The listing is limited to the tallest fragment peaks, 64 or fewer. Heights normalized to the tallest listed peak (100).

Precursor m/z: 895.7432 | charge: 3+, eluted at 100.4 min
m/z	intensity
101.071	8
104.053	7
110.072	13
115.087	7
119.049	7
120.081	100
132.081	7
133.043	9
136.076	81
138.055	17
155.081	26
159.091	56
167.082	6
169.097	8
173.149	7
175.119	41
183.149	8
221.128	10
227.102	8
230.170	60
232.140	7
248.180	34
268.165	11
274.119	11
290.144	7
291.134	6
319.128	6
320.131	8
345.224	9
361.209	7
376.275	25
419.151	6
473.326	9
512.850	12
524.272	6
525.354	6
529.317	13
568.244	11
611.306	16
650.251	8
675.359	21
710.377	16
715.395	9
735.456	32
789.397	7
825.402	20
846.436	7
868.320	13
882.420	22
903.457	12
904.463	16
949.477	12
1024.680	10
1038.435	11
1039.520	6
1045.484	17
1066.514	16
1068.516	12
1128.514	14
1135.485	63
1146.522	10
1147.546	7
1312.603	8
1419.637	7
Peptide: [TMT6plex]-MYSVN[Deamidated]GYTFGSLPGLSMC[Carbamidomethyl]AEDR
Probability correct: 99%
Runners-up: none found
Monoisotopic mass: 2684.2124 Da
Error: -1.7 ppm
Intensity explained: 54%
Backbone bonds with an ion: 14 of 21
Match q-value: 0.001
Neutral mass: 2684.208 Da
Residues whose order the peaks leave open: F9-L12, G14-L15, S16-M17, C18-E20
Fragment annotation: F immonium at 120.081, Y immonium at 136.076, y10 at 1135.485, cleaved tag at 230.170, y1 at 175.119, int(PG) at 155.081, b6 at 882.420, b5 at 825.402, b7 at 1045.484, b4 at 710.377, b3 at 611.306, b8-H2O at 1128.514, y7 at 868.320, y10++ at 568.244, y9 at 1038.435, int(LPG) at 268.165, b8 at 1146.522, C(cam) immonium at 133.043, y5 at 650.251, b1 at 361.209, b11-H2O at 1419.637, y2 at 290.144, M immonium at 104.053, b2 at 524.272

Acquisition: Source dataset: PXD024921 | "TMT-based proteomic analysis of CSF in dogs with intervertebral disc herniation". Organism(s): Canis lupus familiaris. Sample conditions: material: cerebrospinal fluid; multiplexed groups: intervertebral disc herniation and healthy control, with pooled internal standard. Enzyme: trypsin. Instrument of acquisition: Q Exactive Plus.